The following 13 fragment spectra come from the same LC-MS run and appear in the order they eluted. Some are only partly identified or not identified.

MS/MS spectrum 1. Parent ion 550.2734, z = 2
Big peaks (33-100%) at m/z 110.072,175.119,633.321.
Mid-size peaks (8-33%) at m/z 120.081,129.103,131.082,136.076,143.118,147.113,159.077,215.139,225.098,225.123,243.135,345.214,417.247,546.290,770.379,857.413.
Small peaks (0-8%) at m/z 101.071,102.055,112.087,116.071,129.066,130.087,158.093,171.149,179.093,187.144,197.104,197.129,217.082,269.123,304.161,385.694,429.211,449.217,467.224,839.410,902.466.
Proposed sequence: (fo)-TLSHSELER
P(correct): 0.90
Ion assignments: a1 (102.055) | H immonium (110.072) | R-NH3 immonium (112.087) | y1-NH3 (158.093) | y1 (175.119) | int(SH-CO) (197.104) | a2 (215.139) | int(SE) (217.082) | int(SH) (225.098) | b2-H2O (225.123) | b2 (243.135) | y2 (304.161) | y6^2+ (385.694) | y3 (417.247) | y7^2+ (429.211) | b4-H2O (449.217) | b4 (467.224) | y4 (546.290) | y5 (633.321) | y6 (770.379) | y7-H2O (839.410) | y7 (857.413)

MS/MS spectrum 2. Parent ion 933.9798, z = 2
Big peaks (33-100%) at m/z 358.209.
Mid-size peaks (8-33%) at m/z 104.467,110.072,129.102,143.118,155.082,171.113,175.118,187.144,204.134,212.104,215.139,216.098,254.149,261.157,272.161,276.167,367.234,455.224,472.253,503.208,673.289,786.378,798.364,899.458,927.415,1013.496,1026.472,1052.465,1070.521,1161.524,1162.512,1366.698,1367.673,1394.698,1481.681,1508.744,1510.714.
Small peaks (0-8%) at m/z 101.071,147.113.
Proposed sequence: RDEANSLLNGPQVNPGGK picked at isotope +1
P(correct): 0.99
Ion assignments: Q immonium (101.071) | y1-H2O (129.102) | y1 (147.113) | y2 (204.134) | int(PGG) (212.104) | y3 (261.157) | y4 (358.209) | y5-NH3 (455.224) | y5 (472.253) | b6 (673.289) | b7 (786.378) | b8 (899.458) | b9 (1013.496) | b10 (1070.521) | a13 (1366.698) | b13 (1394.698) | b14 (1508.744)

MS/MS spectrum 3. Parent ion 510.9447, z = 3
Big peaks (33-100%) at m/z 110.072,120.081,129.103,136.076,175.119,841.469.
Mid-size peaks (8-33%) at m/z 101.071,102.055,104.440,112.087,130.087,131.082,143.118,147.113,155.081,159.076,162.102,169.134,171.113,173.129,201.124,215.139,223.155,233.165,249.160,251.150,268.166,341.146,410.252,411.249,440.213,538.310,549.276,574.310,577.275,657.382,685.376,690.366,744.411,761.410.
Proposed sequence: PDQVHLPGIYVHR
P(correct): 0.99
Ion assignments: Q immonium (101.071) | H immonium (110.072) | R-NH3 immonium (112.087) | Y immonium (136.076) | int(GI-CO) (143.118) | int(PG) (155.081) | int(GI) (171.113) | y1 (175.119) | int(HL-CO) (223.155) | int(HL) (251.150) | int(LPG) (268.166) | b3 (341.146) | y3 (411.249) | b4 (440.213) | a5 (549.276) | y4 (574.310) | b5 (577.275) | b6 (690.366) | y6 (744.411) | y7 (841.469)

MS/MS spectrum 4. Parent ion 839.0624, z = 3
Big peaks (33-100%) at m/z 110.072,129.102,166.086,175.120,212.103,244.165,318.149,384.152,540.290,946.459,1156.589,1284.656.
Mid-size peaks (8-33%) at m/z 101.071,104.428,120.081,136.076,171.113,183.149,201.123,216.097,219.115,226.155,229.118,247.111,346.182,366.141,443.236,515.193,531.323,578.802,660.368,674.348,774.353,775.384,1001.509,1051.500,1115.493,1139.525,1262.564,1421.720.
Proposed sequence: (fo)-GSPNMAGTHNVHGAPLGNDEIAATR
P(correct): 0.40
Ion assignments: H immonium (110.072) | y1 (175.120) | b4-H2O (366.141) | b4 (384.152) | b5 (515.193) | y5 (531.323) | y11^2+ (578.802) | y6 (660.368) | y9 (946.459) | y11 (1156.589) | y13 (1284.656) | y14 (1421.720)

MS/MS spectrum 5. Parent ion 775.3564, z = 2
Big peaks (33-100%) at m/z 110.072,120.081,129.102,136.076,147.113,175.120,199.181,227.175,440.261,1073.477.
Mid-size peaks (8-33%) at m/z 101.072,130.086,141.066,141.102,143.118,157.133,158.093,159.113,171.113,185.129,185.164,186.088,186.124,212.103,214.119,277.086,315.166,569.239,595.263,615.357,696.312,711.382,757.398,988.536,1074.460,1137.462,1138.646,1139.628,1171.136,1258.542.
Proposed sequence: LIANPNDDTSWM(ox)R picked at isotope +1
P(correct): 0.50
Other contenders: LIAN(deam)PNDDTSWM(ox)R 0.15
Deamidation and a 13C precursor both add about 1 Da.
Ion assignments under the best match: y1-NH3 (158.093) | y1 (175.120) | a2 (199.181) | b2 (227.175) | y9^2+ (569.239) | y4 (595.263) | y5 (696.312) | y9 (1137.462) | y11-CH4SO (1258.542)

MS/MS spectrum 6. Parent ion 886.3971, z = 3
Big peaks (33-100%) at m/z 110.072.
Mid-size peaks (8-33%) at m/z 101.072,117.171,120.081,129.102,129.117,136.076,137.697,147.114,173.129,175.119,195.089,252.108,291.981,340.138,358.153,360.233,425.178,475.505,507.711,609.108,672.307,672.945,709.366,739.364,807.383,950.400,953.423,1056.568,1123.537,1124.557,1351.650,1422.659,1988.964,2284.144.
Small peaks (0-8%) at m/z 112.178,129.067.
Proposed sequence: YGHNTVYDHM(ox)ALDGLEDAYDRGK picked at isotope +1
P(correct): 0.90
Ion assignments: H immonium (110.072) | y1-H2O (129.102) | Y immonium (136.076) | y1 (147.114) | int(GH) (195.089) | int(HN) (252.108) | b3-H2O (340.138) | b3 (358.153) | y3 (360.233) | b6 (672.307) | y6 (709.366) | b8 (950.400) | y8 (953.423) | y10 (1123.537) | y12 (1351.650) | y13 (1422.659)

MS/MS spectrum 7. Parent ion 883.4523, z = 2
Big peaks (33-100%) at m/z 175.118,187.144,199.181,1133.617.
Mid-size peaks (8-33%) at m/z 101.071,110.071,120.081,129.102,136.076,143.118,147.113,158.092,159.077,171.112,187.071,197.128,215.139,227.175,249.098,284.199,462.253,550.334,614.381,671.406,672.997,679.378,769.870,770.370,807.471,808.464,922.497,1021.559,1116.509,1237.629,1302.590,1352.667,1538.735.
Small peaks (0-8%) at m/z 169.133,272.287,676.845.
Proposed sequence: LIGEDSEVDKEYLVR picked at isotope +1
P(correct): 0.99
Ion assignments: Y immonium (136.076) | int(IG-CO) (143.118) | y1-NH3 (158.092) | int(GE-CO) (159.077) | int(IG) (171.112) | y1 (175.118) | int(GE) (187.071) | a2 (199.181) | b2 (227.175) | b3 (284.199) | y4 (550.334) | y5 (679.378) | y13^2+ (769.870) | y13^2+ 13C (770.370) | y6 (807.471) | y7 (922.497) | y8 (1021.559) | y11 (1352.667) | y13 (1538.735)

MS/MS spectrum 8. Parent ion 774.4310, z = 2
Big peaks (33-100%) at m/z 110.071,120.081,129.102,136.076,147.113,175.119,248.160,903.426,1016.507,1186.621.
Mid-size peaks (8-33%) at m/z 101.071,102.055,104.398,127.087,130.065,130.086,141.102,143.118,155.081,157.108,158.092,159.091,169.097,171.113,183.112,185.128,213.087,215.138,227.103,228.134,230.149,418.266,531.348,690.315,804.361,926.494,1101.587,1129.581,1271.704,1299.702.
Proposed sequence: RPASYDNVLLGITK picked at isotope +1
P(correct): 0.99
Ion assignments: y1-H2O (129.102) | y1-NH3 (130.086) | Y immonium (136.076) | int(PA-CO) (141.102) | int(LG-CO) (143.118) | y1 (147.113) | int(PA) (169.097) | int(LG) (171.113) | int(IT) (215.138) | y2-H2O (230.149) | y2 (248.160) | y4 (418.266) | y5 (531.348) | b6 (690.315) | b7 (804.361) | b8 (903.426) | b9 (1016.507) | b10 (1129.581) | b11 (1186.621) | a12 (1271.704) | b12 (1299.702)

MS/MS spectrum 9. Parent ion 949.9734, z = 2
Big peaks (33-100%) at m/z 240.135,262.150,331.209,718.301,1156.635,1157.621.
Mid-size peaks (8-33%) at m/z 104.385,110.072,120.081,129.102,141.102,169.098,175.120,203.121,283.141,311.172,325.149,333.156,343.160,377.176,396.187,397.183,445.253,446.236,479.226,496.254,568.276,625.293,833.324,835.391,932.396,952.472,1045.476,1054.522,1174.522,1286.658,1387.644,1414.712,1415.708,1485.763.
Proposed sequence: SSPAAAQEPTLSVVDN(deam)GVR
P(correct): 0.90
Ion assignments: y1 (175.120) | int(PAA) (240.135) | int(PAAA) (311.172) | b4-H2O (325.149) | y3 (331.209) | b4 (343.160) | b5-H2O (396.187) | y4 (446.236) | int(PAAAQE) (568.276) | y11 (1157.621) | y12 (1286.658) | y13 (1414.712) | y13 13C (1415.708) | y14 (1485.763)

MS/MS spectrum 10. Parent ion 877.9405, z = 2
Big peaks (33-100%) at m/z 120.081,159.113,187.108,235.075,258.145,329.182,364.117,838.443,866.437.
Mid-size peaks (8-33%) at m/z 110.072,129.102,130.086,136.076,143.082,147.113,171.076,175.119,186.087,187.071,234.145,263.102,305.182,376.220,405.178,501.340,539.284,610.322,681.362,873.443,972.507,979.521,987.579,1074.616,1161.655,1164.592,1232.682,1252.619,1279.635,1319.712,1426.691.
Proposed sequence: SVAAFDGQIGQAAYAASK
P(correct): 0.99
Ion assignments: F immonium (120.081) | y1-H2O (129.102) | y1-NH3 (130.086) | Y immonium (136.076) | int(AA) (143.082) | y1 (147.113) | a2 (159.113) | int(GQ) (186.087) | b2 (187.108) | y2 (234.145) | b3 (258.145) | int(FD) (263.102) | y3 (305.182) | b4 (329.182) | y4 (376.220) | int(AAFD) (405.178) | y5 (539.284) | y6 (610.322) | y7 (681.362) | y9 (866.437) | y10 (979.521) | y12 (1164.592) | y13 (1279.635) | y14 (1426.691)

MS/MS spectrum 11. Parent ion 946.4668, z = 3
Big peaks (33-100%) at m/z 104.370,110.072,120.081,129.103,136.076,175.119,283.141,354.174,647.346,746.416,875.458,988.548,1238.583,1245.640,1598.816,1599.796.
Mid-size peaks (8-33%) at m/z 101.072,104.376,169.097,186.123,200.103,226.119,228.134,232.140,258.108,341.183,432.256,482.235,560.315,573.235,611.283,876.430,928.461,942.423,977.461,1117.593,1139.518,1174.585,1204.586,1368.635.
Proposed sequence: YFGKPEGM(ox)AAAVPANAQELEVSQSLGR picked at isotope +1
P(correct): 0.60
Other contenders: YFGKPEGM(ox)AAAVPAN(deam)AQELEVSQSLGR 0.30
Deamidation and a 13C precursor both add about 1 Da.
Ion assignments under the best match: Q immonium (101.072) | F immonium (120.081) | Y immonium (136.076) | int(PA) (169.097) | y1 (175.119) | int(GK) (186.123) | int(AQ) (200.103) | y2 (232.140) | int(QE) (258.108) | a2 (283.141) | int(PANA) (354.174) | y4 (432.256) | int(PANAQ) (482.235) | y5 (560.315) | int(PEGM(ox)AA) (573.235) | b12-NH3^2+ (611.283) | y6 (647.346) | y7 (746.416) | y8 (875.458) | y9 (988.548) | y10 (1117.593) | b11 (1139.518) | b12-CH4SO (1174.585) | b12 (1238.583) | y11 (1245.640) | y15 (1598.816)

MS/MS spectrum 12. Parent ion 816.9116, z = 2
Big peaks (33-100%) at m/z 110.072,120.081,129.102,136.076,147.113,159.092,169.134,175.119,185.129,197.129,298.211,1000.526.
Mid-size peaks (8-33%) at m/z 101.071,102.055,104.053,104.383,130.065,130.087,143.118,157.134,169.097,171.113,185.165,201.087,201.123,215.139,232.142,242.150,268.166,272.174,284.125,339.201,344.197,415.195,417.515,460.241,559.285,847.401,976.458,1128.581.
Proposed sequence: GLGGGYQPIGAVMAQ(deam)GR
P(correct): 0.65
Ion assignments: Q immonium (101.071) | M immonium (104.053) | Y immonium (136.076) | a2 (143.118) | b2 (171.113) | y1 (175.119) | y2 (232.142) | int(IGA) (242.150) | int(PIG) (268.166) | int(QPI) (339.201) | y4-NH3 (415.195) | y10 (1000.526) | y11 (1128.581)

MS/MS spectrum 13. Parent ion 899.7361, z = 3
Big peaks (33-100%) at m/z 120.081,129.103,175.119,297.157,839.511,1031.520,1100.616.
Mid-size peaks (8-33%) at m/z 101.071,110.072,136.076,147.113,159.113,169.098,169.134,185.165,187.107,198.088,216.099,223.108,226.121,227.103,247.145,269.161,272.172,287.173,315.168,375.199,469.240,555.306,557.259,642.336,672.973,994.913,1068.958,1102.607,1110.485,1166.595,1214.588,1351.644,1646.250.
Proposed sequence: AGSVVFFDC(cam)NTM(ox)HGSNSNISPWPR picked at isotope +1
P(correct): 0.80
Other contenders: AGSVVFFDC(cam)N(deam)TM(ox)HGSNSNISPWPR 0.10
Deamidation and a 13C precursor both add about 1 Da.
Ion assignments under the best match: a2 (101.071) | H immonium (110.072) | F immonium (120.081) | y1 (175.119) | b3-H2O (198.088) | b3 (216.099) | y2 (272.172) | a4 (287.173) | b4-H2O (297.157) | b4 (315.168) | y4 (555.306) | y5 (642.336) | y17^2+ (994.913) | y11 (1214.588) | y12 (1351.644)

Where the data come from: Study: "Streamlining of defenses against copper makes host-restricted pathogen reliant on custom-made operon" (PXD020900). Taxon: Bordetella bronchiseptica. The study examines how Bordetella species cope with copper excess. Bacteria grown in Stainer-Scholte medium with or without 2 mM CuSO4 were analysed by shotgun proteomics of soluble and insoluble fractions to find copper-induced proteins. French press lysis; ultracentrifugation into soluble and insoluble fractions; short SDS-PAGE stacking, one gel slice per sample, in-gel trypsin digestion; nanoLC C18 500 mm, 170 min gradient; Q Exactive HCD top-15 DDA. Sample conditions: material: cells; medium: Stainer-Scholte medium. The enzyme used for digestion was trypsin. MS used: Q Exactive.